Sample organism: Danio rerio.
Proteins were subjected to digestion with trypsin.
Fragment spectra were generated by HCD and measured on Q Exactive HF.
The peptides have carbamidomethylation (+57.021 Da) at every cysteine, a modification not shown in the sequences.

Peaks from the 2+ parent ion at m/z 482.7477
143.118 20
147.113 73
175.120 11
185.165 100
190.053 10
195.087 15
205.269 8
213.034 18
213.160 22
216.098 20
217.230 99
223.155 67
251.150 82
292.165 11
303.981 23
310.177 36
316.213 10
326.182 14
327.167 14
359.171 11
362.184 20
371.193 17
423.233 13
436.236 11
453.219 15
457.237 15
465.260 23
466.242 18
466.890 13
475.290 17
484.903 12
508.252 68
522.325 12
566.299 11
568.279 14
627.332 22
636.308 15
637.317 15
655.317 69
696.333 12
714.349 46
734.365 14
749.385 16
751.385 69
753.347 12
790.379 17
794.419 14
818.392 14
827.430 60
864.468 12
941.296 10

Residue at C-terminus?
Lysine (K)

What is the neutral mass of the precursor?
963.481 Da, calculated as (m/z − 1.00728) × 2.

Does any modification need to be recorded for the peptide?
None to report.

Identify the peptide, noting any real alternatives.
HLEQFYK (confidence 0.98)

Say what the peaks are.
147.113,y1
223.155,a2
251.150,b2
292.165,y2-H2O
310.177,y2
362.184,b3-H2O
371.193,internal-LEQ
457.237,y3
508.252,b4
568.279,y4-NH3
637.317,b5-H2O
655.317,b5
696.333,y5-H2O
714.349,y5
818.392,b6
827.430,y6

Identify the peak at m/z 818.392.
m/z 818.392 is assigned as b6, that is, the first 6 residues (HLEQFY), charge 1+.

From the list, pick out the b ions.
b2, b4, b5 and b6.

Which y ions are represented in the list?
y1, y2, y3, y5 and y6.

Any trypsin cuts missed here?
The peptide contains none.